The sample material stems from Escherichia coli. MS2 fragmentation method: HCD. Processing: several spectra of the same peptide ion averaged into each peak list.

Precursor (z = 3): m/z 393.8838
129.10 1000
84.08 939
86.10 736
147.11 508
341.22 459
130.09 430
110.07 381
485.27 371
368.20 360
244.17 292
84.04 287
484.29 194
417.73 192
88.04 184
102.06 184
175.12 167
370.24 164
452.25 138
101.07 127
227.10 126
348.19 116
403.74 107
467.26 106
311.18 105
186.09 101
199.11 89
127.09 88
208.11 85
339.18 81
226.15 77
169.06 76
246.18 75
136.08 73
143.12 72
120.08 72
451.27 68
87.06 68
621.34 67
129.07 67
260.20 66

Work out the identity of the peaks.
147.11 -> y1 +K, 244.17 -> y2 +P, 341.22 -> y3 +P, 348.19 -> y6^2 +PEQ, 370.24 -> b4, 485.27 -> b5 +D, 129.10 -> y1-18, 130.09 -> y1-17, 226.15 -> y2-18, 451.27 -> y4-18, 452.25 -> y4-17, 339.18 -> y6-18^2, 120.08 -> b3-18^2, 467.26 -> b5-18, 84.04 -> imm(E-18), 84.08 -> imm(K-17), 86.10 -> imm(L/I), 88.04 -> imm(D), 101.07 -> imm(Q), 102.06 -> imm(E)

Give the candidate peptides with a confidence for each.
KAGLDPEQPPK
Confidence in the match: firm, 99%

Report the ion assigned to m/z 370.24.
m/z 370.24 corresponds to b4, i.e. the first 4 residues (KAGL), charge 1+.

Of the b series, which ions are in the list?
b4 and b5.

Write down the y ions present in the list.
y1, y2, y3 and y6.

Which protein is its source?
sn-glycerol-3-phosphate-binding periplasmic protein UgpB (ugpB, P0AG80), residues 157 to 167.